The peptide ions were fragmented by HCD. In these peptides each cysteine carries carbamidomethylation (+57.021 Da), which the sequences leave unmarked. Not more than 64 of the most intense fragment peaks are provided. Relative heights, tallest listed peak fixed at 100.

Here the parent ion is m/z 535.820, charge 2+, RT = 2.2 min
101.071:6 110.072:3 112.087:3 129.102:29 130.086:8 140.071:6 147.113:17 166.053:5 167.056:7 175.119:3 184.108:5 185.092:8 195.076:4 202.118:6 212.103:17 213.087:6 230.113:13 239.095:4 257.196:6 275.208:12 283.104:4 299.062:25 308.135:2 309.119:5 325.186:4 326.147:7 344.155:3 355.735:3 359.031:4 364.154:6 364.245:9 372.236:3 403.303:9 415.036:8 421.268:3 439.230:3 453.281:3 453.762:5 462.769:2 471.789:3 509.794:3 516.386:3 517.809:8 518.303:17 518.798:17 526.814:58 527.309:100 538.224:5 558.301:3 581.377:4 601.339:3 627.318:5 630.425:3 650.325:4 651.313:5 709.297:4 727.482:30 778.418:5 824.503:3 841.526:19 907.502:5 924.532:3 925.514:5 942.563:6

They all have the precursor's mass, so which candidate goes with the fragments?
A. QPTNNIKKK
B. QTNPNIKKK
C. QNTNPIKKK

The peptide is QTNPNIKKK (B). Number of matched b and y ions: 9 for A, 15 for B and 11 for C.

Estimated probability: 0.99
Ion assignments:
a1 101.071
y1-18 129.102
y1-17 130.086
y1 147.113
a2 202.118
b2-18 212.103
b2-17 213.087
b2 230.113
y2-18 257.196
y2 275.208
internal-PNI 325.186
b3-18 326.147
b3 344.155
y6-17^2+ 355.735
y6^2+ 364.245
y3 403.303
y7^2+ 421.268
internal-NPNI 439.230
internal-PNIK 453.281
b8-18^2+ 453.762
b8^2+ 462.769
y8^2+ 471.789
y4 516.386
precursor-18^2+ 526.814
precursor-17^2+ 527.309
b5-17 538.224
internal-PNIKK 581.377
y5 630.425
b6-18 650.325
b6-17 651.313
y6 727.482
b7-18 778.418
y7-17 824.503
y7 841.526
b8-17 907.502
b8 924.532
y8 942.563